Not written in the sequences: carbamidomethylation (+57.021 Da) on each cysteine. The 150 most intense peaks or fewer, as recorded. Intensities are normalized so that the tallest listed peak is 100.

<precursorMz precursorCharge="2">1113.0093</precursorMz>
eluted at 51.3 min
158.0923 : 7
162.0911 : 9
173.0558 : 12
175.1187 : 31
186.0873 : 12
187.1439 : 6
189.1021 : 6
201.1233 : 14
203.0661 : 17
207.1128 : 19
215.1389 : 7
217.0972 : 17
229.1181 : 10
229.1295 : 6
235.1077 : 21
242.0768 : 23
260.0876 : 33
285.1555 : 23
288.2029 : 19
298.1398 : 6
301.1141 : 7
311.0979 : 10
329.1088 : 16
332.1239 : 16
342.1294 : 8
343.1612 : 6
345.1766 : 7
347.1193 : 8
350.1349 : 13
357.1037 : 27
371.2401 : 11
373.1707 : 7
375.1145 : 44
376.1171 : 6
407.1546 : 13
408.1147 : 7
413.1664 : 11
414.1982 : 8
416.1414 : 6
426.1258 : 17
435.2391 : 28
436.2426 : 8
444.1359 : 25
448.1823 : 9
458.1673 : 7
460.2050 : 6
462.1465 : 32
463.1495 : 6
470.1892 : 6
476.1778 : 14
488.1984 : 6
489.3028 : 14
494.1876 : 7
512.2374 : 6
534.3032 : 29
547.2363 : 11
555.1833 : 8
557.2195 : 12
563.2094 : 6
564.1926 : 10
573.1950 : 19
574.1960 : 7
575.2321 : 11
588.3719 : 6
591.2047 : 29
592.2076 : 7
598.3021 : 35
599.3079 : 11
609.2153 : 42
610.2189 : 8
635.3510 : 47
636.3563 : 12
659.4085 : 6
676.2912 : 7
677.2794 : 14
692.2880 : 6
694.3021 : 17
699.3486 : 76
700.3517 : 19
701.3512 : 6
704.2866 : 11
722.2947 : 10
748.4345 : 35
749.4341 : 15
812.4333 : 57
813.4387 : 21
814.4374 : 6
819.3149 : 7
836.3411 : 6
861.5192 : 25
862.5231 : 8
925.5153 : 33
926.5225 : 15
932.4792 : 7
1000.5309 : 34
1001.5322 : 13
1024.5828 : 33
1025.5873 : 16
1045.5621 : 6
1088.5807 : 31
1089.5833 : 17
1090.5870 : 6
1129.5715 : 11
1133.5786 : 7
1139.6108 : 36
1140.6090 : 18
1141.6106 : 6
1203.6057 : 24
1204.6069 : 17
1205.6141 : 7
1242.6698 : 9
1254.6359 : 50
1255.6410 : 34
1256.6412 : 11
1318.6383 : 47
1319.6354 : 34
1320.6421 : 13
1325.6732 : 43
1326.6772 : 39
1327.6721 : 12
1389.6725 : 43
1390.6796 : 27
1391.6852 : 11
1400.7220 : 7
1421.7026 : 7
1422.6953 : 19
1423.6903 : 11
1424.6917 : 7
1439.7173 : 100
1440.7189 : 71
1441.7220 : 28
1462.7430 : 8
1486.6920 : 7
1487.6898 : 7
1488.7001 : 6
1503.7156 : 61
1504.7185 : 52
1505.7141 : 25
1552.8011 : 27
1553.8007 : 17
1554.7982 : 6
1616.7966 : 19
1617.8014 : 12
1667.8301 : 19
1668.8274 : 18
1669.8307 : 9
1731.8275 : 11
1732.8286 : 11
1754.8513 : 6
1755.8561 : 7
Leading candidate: FSDGSDINADDYLLTYM(ox)LR - confident
Modifications: oxidation on M17 | Bond coverage: 17 of 18 | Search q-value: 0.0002 | Species: Roseburia intestinalis | Order taken from the database: F1-S2
Assignments: 1439.7173 y12-CH4SO, 699.3486 y5, 1440.7189 y12-CH4SO isotope, 1503.7156 y12, 812.4333 y6, 1504.7185 y12 isotope, 1254.6359 y10-CH4SO, 635.3510 y5-CH4SO, 1318.6383 y10, 375.1145 internal-DGSD, 1389.6725 y11, 1325.6732 y11-CH4SO, 609.2153 b6, 1326.6772 y11-CH4SO isotope, 1139.6108 y9-CH4SO, 748.4345 y6-CH4SO, 598.3021 y4, 1319.6354 y10 isotope, 1255.6410 y10-CH4SO isotope, 1024.5828 y8-CH4SO, 925.5153 y7, 260.0876 internal-SDG, 175.1187 y1, 1088.5807 y8, 534.3032 y4-CH4SO, 591.2047 b6-H2O, 435.2391 y3, 1441.7220 y12-CH4SO 2nd isotope, 1552.8011 y13-CH4SO, 1390.6796 y11 isotope, 1505.7141 y12 2nd isotope, 861.5192 y7-CH4SO, 1203.6057 y9, 242.0768 internal-SDG-H2O, 235.1077 b2, 813.4387 y6 isotope, 1616.7966 y13, 207.1128 a2, 1667.8301 y14-CH4SO, 288.2029 y2, 700.3517 y5 isotope, 1668.8274 y14-CH4SO isotope, 1140.6090 y9-CH4SO isotope, 217.0972 b2-H2O, 1553.8007 y13-CH4SO isotope, 1204.6069 y9 isotope, 1089.5833 y8 isotope, 694.3021 a7, 1025.5873 y8-CH4SO isotope, 332.1239 b3-H2O, 926.5225 y7 isotope, 749.4341 y6-CH4SO isotope, 476.1778 b5-H2O, 407.1546 b4, 350.1349 b3, 1320.6421 y10 2nd isotope, 1617.8014 y13 isotope, 636.3563 y5-CH4SO isotope, 1327.6721 y11-CH4SO 2nd isotope, 371.2401 y3-CH4SO, 1256.6412 y10-CH4SO 2nd isotope, 599.3079 y4 isotope, 704.2866 b7-H2O, 1732.8286 y14 isotope, 1731.8275 y14, 1391.6852 y11 2nd isotope, 722.2947 b7, 1669.8307 y14-CH4SO 2nd isotope, 862.5231 y7-CH4SO isotope, 436.2426 y3 isotope, 610.2189 b6 isotope, 347.1193 internal-SDGS, 414.1982 internal-DINA, 1487.6898 y12-NH3 isotope, 373.1707 internal-GSDI, 592.2076 b6-H2O isotope, 1486.6920 y12-NH3, 1755.8561 y15-CH4SO isotope, 1205.6141 y9 2nd isotope, 819.3149 b8-NH3, 301.1141 internal-NAD, 158.0923 y1-NH3, 494.1876 b5, 701.3512 y5 2nd isotope, 343.1612 internal-DIN, 1554.7982 y13-CH4SO 2nd isotope, 836.3411 b8, 1488.7001 y12-NH3 2nd isotope, 1090.5870 y8 2nd isotope, 376.1171 internal-DGSD isotope, 1754.8513 y15-CH4SO, 416.1414 internal-NADD, 814.4374 y6 2nd isotope, 1141.6106 y9-CH4SO 2nd isotope

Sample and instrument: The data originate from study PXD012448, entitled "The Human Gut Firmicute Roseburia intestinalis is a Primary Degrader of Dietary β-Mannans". Species sampled: Roseburia intestinalis L1-82. The sample: strain: L1-82; genome: PRJNA30005; medium: YCFA with 0.5% acetylated galactoglucomannan; time: mid-exponential phase. Protease for the digest: trypsin. Instrument: Q Exactive; fragmentation: HCD.